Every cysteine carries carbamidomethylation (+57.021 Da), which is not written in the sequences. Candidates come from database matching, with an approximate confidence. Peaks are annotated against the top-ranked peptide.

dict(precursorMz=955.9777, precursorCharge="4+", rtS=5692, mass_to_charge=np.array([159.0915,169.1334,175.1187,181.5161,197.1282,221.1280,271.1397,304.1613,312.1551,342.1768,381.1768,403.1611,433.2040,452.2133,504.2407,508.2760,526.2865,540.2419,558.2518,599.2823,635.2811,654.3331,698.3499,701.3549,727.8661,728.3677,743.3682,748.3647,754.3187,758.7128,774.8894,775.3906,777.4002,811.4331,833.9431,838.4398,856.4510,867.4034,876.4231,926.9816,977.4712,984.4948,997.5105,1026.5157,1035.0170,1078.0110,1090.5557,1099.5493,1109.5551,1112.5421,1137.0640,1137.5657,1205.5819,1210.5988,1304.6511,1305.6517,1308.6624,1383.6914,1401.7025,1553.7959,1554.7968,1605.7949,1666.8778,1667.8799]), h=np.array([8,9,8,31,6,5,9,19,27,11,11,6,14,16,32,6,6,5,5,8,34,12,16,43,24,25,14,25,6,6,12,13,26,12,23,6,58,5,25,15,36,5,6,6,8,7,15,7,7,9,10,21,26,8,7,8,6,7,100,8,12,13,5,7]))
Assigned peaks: 159.0915 (W immonium) | 169.1334 (internal-PV-28) | 175.1187 (y1) | 197.1282 (internal-PV) | 271.1397 (b4) | 304.1613 (y2) | 312.1551 (internal-PVD) | 342.1768 (b5) | 381.1768 (internal-PGPE) | 403.1611 (internal-WDT) | 433.2040 (y3) | 452.2133 (internal-PGPEA) | 504.2407 (y4) | 526.2865 (internal-PVDLT) | 540.2419 (b7-18) | 558.2518 (b7) | 599.2823 (internal-PGPEAF) | 635.2811 (y5) | 654.3331 (b15^2) | 701.3549 (y12^2) | 727.8661 (b16^2) | 728.3677 (b16^2 isotope) | 743.3682 (b9) | 748.3647 (y6) | 774.8894 (y13^2) | 775.3906 (y13^2 isotope) | 777.4002 (b17^2) | 833.9431 (b18^2) | 838.4398 (b10-18) | 856.4510 (b10) | 876.4231 (y7) | 926.9816 (b19^2) | 977.4712 (y8) | 984.4948 (b20^2) | 1026.5157 (b21-17^2) | 1035.0170 (b21^2) | 1078.0110 (y18^2) | 1090.5557 (y9) | 1099.5493 (b22-18^2) | 1137.0640 (b23^2) | 1137.5657 (b23^2 isotope) | 1205.5819 (y10) | 1210.5988 (b24^2) | 1304.6511 (y11) | 1305.6517 (y11 isotope) | 1308.6624 (b26^2) | 1383.6914 (y12-18) | 1401.7025 (y12) | 1553.7959 (b17) | 1554.7968 (b17 isotope) | 1605.7949 (y14) | 1666.8778 (b18) | 1667.8799 (b18 isotope)
Top hit: AAAGATDGKIPGPEAFVLWDTFGFPVDLTQLMAEER
How sure: 0.99
Modifications: none; Monoisotopic mass: 3819.8818 Da; Mass error: -0.0 ppm; Explained intensity: 89%; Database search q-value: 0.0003; Species: Chlamydomonas reinhardtii; Observed mass: 3819.882 Da; Order not shown by the fragments: A1-G4, T6-D7, G8-K9, P11-A15

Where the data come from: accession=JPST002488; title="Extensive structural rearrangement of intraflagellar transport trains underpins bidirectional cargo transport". Sample: Chlamydomonas reinhardtii. The sample: strain: CC-4422 (dhc1b-3, mt+); genotype: dhc1b-3 temperature-sensitive dynein-2 heavy chain mutant; material: cilia; treatment: 34 °C for 10 hours, in situ DSSO cross-linking; medium: Tris-acetate-phosphate (TAP); extract: DSSO cross-linked peptides, size exclusion chromatography fraction; fraction: SEC B2. Cleaved with trypsin. Instrument: Orbitrap Eclipse.